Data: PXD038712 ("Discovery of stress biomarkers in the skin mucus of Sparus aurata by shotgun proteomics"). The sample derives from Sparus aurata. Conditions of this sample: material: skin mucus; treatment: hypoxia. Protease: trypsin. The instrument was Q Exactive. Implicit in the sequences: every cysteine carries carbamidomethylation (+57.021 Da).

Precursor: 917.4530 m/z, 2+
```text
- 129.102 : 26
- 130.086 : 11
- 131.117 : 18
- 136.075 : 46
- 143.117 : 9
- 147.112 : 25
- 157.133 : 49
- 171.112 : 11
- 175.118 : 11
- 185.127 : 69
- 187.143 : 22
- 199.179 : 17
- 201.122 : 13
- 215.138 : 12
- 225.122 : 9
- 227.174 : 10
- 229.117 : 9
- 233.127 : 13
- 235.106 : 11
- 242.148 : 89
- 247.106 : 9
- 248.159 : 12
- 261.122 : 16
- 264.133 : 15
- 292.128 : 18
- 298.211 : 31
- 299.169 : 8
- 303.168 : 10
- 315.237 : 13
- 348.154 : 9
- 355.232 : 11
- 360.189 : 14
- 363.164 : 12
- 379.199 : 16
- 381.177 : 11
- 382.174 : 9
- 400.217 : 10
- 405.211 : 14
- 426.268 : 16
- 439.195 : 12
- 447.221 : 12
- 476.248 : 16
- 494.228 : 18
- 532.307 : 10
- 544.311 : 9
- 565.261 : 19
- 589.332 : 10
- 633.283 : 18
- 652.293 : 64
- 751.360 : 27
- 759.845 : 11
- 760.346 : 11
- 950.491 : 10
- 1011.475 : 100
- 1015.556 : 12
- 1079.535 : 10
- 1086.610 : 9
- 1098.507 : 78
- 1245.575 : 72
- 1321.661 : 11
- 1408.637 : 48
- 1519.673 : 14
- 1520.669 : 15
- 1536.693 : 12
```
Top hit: ALIQYFSPYVSADMTK [90%]
Modified residues: none; Elemental formula: C85H128N18O25S; Monoisotopic mass: 1832.9019 Da; Intensity explained: 79%; Source protein: COP9 signalosome complex subunit 1 (GPS1, A0A671VGP9); Organism: Sparus aurata; Precursor neutral mass: 1832.891 Da; Order not shown by the fragments: A1-L2, P8-Y9
Identified fragments:
ion	m/z
y_1-H2O	129.102
y_1-NH3	130.086
immonium Y	136.075
y_1	147.112
a_2	157.133
b_2	185.127
internal LI-CO	199.179
internal LI	227.174
internal PY-CO	233.127
internal FS	235.106
internal IQ	242.148
y_2	248.159
internal PY	261.122
internal QY-CO	264.133
internal QY	292.128
b_3	298.211
internal SPY	348.154
internal LIQ	355.232
internal PYV	360.189
y_3	379.199
internal IQY	405.211
b_4	426.268
internal QYF	439.195
internal SPYV	447.221
y_4	494.228
y_5	565.261
b_5	589.332
internal PYVSAD	633.283
y_6	652.293
y_7	751.360
y_13-H2O^2+	759.845
y_13-H2O^2+ isotope	760.346
y_9	1011.475
y_10	1098.507
y_11	1245.575
y_12	1408.637
y_13-NH3	1519.673
y_13-NH3 isotope	1520.669
y_13	1536.693